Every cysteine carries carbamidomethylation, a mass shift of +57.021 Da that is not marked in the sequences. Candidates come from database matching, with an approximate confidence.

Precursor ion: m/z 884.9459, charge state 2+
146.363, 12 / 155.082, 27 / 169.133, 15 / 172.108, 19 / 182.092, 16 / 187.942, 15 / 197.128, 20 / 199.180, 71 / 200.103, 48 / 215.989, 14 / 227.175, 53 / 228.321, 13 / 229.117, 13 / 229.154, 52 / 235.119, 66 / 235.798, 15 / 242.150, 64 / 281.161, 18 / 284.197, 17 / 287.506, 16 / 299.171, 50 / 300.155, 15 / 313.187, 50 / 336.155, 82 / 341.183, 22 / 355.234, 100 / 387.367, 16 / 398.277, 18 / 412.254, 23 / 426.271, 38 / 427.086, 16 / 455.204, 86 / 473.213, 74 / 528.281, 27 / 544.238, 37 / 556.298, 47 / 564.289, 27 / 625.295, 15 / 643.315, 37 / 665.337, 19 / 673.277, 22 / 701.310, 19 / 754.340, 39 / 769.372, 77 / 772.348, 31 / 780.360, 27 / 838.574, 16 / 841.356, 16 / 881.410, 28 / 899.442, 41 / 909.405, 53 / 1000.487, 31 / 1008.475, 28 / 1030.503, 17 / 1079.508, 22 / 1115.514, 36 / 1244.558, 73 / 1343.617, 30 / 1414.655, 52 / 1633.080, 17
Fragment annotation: y3 at 336.155, y4 at 473.213, y6 at 643.315, y9 at 899.442, y10 at 1000.487, y11 at 1115.514, y12 at 1244.558, y13 at 1343.617, y14 at 1414.655, b2 at 227.175, b3 at 355.234, b4 at 426.271, y4-H2O at 455.204, y7-NH3 at 754.340, a2 at 199.180, a4 at 398.277, internal-QAV at 299.171, internal-AVE at 300.155, internal-LQA at 313.187, internal-LQAV at 412.254
Rank 1: ILQAVEDTGAQAVHPGY (99%)
Modifications: none | Elemental formula: C78H121N21O26 | Mass error: -1.1 ppm | Share of listed intensity explained: 49% | Backbone bonds with an ion: 10 of 16 | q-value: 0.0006 | From protein: Propionyl-CoA carboxylase alpha chain, mitochondrial (pcca-1, Q19842) | Species: Caenorhabditis elegans | Measured neutral mass: 1767.877 Da | Peptide ends: one end was not made by the enzyme

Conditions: organism=Caenorhabditis elegans. Sample details: strain: syp-4::ha(ie29); gfp::cosa-1(meIs8); genotype: HA-tagged SYP-4, GFP-tagged COSA-1; material: meiotic nuclei from germline; time: young adult (48 hours after L1); medium: peptone-enriched nematode growth medium with E. coli OP50; treatment: bait: anti-HA antibody (SYP-4::HA); extract: anti-HA immunoprecipitation, in-gel digestion. Peptides were produced with chymotrypsin as the protease.